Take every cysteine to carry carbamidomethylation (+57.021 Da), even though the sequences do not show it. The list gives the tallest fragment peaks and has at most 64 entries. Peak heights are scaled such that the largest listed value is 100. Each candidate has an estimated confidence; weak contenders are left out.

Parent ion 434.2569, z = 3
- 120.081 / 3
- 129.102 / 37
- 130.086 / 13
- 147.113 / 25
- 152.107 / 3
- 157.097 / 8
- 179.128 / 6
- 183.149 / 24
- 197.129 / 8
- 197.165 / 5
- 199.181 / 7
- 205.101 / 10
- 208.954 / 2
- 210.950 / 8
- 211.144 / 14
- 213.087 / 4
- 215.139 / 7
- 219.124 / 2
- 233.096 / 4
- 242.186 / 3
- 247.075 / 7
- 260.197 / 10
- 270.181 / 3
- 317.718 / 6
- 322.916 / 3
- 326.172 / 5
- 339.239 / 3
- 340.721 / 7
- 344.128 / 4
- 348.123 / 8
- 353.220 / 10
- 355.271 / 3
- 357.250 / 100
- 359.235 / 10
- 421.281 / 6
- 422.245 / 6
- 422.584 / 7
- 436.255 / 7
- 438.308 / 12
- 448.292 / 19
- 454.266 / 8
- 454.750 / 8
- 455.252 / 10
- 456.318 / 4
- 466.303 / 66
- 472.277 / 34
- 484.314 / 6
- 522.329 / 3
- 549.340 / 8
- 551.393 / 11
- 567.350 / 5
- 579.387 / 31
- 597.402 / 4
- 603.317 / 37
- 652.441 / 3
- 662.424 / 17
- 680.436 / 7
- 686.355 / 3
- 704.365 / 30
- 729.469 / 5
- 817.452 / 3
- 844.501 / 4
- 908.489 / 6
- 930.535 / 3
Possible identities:
- LQ[Deamidated]KLLTMDPIK | strong
Error: +1.3 ppm | Explained intensity: 74% | Backbone bonds with an ion: 8 of 10 | From protein: Cyclin-dependent kinase 8 (CDK8, P49336) | Location: 312-322 | Taxon: Homo sapiens | Neutral mass: 1299.749 Da
Annotated peaks:
  357.250 y3
  466.303 b4-H2O
  603.317 y5
  129.102 y1-H2O
  472.277 y4
  579.387 b5-H2O
  704.365 y6
  147.113 y1
  183.149 int PI-CO
  211.144 int PI
  130.086 y1-NH3
  260.197 y2
  205.101 int TM-CO
  455.252 y4-NH3
  353.220 b3-H2O
  454.266 y4-H2O
  348.123 int TMD
  247.075 int MD
  215.139 a2
  680.436 b6-H2O
  340.721 b6-H2O^2+
  179.128 y3^2+
  484.314 b4
  326.172 int DPI
  233.096 int TM
  213.087 int DP
  344.128 int MDP
  456.318 a4
  597.402 b5
  242.186 y2-H2O
  355.271 int KLL
  339.239 y3-H2O
  817.452 y7
  686.355 y6-H2O
  930.535 y8

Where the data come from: Sample: Homo sapiens. Fragment ions were generated by HCD.